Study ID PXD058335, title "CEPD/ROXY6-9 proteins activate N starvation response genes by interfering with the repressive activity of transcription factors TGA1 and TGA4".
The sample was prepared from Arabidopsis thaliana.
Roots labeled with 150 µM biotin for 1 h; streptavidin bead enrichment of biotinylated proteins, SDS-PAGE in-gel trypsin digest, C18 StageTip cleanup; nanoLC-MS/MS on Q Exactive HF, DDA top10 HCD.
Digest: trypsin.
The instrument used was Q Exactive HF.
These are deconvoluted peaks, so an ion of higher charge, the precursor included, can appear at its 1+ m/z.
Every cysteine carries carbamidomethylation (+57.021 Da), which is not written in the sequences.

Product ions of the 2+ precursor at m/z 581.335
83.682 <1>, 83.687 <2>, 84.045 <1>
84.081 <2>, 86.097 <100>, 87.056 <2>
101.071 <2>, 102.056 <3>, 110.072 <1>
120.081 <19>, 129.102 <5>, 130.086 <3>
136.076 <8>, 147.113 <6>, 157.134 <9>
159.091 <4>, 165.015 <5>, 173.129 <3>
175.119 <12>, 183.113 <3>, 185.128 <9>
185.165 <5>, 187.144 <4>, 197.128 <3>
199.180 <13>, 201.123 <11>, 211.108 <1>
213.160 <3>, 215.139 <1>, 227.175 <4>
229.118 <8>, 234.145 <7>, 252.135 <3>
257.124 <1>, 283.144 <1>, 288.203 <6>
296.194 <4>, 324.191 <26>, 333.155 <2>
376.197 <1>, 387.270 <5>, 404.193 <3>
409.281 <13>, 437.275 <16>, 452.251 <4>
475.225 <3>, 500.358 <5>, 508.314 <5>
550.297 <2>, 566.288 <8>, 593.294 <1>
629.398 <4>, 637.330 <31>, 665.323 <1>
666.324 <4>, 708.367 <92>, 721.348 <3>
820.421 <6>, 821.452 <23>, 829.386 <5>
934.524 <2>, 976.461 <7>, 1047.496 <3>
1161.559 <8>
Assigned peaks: 84.045 = imm. Q-NH3; 84.081 = imm. K-NH3; 86.097 = imm. L/I; 87.056 = imm. N; 101.071 = a1; 120.081 = imm. F; 129.102 = y1-H2O; 130.086 = y1-NH3; 147.113 = y1; 157.134 = int(IA-CO); 185.128 = int(IA); 185.165 = int(VL-CO); 199.180 = int(LI-CO); 211.108 = b2-NH3; 213.160 = int(VL); 227.175 = int(LI); 234.145 = y2; 257.124 = int(AAN); 324.191 = b3-NH3; 333.155 = int(ANF); 404.193 = int(AANF); 437.275 = b4-NH3; 452.251 = y4; 508.314 = b5-NH3; 566.288 = y5; 637.330 = y6; 708.367 = y7; 821.452 = y8
Best hit: QVLIAANFASK (confidence 0.99)
Mods: none | Calculated mass: 1160.6554 Da | Explained intensity: 72% | Observed mass: 1160.655 Da